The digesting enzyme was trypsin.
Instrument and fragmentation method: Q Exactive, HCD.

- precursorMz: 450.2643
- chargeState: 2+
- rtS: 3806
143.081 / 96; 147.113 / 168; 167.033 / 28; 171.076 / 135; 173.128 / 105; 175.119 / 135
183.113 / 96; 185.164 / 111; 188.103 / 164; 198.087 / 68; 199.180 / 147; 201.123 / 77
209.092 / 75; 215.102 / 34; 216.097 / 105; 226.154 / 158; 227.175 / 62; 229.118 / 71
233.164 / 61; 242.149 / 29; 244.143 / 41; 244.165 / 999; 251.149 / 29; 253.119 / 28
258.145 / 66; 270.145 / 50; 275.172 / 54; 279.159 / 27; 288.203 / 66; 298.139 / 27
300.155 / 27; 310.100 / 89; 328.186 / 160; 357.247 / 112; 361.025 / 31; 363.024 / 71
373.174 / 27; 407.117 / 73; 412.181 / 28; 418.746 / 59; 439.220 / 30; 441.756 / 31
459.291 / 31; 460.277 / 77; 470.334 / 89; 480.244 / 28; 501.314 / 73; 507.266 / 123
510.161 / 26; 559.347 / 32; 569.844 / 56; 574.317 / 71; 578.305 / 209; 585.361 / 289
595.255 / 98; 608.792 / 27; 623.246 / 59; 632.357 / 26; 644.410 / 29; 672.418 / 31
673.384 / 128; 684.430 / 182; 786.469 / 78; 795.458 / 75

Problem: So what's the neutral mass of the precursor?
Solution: 898.514 Da, calculated as (m/z − 1.00728) × 2.

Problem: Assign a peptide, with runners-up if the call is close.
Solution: NTVDLLPK
Estimated confidence: 99%

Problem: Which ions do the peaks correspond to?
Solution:
244.165	y2
585.361	y5
684.430	y6
147.113	y1
188.103	a2
328.186	internal VDL
226.154	y2-H2O
357.247	y3
216.097	b2
470.334	y4
198.087	b2-H2O
412.181	b4-H2O
298.139	b3-NH3
Likely co-fragmented peptide: ILVDALQK, charge 2, m/z 450.28; its peaks: b2 227.175, y2 275.172, y4 459.291, y5 574.317, y6 673.384, y7 786.469